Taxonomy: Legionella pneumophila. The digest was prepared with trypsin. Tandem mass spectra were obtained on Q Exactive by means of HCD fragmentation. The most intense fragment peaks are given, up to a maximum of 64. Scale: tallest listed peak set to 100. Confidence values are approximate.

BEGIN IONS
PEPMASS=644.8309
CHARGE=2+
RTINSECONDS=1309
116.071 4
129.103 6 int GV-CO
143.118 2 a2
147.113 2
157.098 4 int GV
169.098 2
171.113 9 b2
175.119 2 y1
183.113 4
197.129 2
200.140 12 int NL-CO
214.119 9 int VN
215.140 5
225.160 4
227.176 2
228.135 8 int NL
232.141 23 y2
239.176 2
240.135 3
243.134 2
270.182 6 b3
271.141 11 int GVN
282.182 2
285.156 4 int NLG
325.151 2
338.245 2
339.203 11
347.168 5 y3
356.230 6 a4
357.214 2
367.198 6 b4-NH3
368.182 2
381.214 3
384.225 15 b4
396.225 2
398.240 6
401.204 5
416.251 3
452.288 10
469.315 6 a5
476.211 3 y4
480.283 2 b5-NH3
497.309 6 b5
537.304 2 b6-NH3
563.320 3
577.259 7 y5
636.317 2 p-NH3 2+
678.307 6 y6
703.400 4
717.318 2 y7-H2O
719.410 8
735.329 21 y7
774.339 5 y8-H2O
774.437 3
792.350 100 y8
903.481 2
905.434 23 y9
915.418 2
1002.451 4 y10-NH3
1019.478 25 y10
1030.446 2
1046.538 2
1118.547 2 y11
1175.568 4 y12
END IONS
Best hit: LGVNLGGTTEDGR
Assignment confidence: 0.99
Modified residues: none | Formula: C52H89N17O21 | Error: +4.2 ppm | Matched intensity: 77% | Bonds covered: 12 of 12 | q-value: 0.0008 | From protein: NADH-quinone oxidoreductase subunit E (nuoE, A0A129CM09)